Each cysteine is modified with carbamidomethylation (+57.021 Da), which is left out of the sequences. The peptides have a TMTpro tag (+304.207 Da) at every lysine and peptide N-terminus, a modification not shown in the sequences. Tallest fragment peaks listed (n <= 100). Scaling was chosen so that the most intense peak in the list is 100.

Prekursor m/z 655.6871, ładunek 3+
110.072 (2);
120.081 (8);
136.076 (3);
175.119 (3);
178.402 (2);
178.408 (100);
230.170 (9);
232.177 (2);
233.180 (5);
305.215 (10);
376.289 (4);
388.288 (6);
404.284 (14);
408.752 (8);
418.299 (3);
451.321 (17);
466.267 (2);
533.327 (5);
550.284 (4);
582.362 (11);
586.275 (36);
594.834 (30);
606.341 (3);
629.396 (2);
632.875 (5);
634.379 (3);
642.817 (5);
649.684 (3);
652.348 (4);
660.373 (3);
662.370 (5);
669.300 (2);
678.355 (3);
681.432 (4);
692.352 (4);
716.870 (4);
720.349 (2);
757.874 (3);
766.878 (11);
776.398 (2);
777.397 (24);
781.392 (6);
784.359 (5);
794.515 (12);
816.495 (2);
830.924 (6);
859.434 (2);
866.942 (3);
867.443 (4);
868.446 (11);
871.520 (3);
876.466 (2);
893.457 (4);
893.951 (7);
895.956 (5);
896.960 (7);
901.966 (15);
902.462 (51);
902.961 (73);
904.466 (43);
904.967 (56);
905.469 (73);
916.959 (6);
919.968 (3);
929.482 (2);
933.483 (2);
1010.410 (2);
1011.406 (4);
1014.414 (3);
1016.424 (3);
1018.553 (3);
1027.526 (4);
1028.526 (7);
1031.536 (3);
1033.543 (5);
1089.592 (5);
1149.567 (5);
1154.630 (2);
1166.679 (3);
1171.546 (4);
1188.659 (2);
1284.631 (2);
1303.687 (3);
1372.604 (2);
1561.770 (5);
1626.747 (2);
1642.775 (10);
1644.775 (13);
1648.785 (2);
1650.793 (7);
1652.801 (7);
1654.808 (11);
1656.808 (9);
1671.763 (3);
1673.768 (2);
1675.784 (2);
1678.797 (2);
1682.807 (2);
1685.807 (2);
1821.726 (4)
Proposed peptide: VEEDVASDLVMK, carrying a sodium ion in place of a proton (+21.982 Da) at an undetermined site - high
Species: Homo sapiens
Measured neutral mass: 1964.039 Da
Matched peaks: y1 (451.321); y2 (582.362); y3 (681.432); y4 (794.515); y5(2+) (466.267); y6 (1018.553); y7 (1089.592); y8 (1188.659); y8(2+) (594.834); y9 (1303.687); y9(2+) (652.348); y10(2+) (716.870); y11 (1561.770); y11(2+) (781.392); b1 (404.284); b2 (533.327); b3 (662.370); b4 (777.397); b5 (876.466); b8 (1171.546); b9 (1284.631); a1 (376.289); a3 (634.379); parent-H2O(3+) (649.684); whole tag (305.215)

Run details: Sample origin: Homo sapiens. Proteins were subjected to digestion with trypsin. Peptides were fragmented with HCD and the spectra were recorded on Orbitrap Fusion Lumos.